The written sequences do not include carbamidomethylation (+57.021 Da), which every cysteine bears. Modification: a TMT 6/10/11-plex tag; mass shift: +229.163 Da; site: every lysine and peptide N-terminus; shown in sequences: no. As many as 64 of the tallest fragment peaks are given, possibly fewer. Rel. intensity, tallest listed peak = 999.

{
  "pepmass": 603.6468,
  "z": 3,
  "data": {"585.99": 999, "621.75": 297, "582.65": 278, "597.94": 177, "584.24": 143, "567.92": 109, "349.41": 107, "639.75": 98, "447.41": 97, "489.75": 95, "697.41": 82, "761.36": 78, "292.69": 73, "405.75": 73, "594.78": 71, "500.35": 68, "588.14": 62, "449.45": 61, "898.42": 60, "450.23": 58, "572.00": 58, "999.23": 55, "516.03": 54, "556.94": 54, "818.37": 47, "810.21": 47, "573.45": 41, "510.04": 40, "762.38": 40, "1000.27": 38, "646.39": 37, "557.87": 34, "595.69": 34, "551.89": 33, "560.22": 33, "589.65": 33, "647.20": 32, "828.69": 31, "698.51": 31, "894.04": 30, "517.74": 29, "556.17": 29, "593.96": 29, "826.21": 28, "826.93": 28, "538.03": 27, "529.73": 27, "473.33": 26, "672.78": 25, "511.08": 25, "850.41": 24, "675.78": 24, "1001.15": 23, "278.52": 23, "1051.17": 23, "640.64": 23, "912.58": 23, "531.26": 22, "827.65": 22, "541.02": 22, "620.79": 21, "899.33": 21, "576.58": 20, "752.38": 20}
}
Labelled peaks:
b4++ 349.41
y9++ 500.35
y5 531.26
y10++ 556.94
b8++ 582.65
b3 584.24
parent-H2O+++ 597.94
b9++ 639.75
y6 646.39
b4 697.41
b4 isotope 698.51
y7 761.36
y7 isotope 762.38
y8 898.42
y8 isotope 899.33
Rank 1: GCHLLTHDDVIGSR
Confidence: very strong
Modifications: only the fixed ones; Explained intensity: 29%; Backbone bonds with an ion: 7 of 13; Source protein: Prolyl 3,4-dihydroxylase TPA1 (TPA1, P40032); Location: 153-166; Species: Saccharomyces cerevisiae; Measured neutral mass: 1807.919 Da; Stretches of unproven order: G1-H3, V10-R14

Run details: Species sampled: Saccharomyces cerevisiae. Sample conditions: run type: fraction series; method: TMT 2-plex, multinotch SPS-MS3, Orbitrap Fusion; fraction: super-fraction 10. Expect fragment mass errors of up to 0.5 m/z.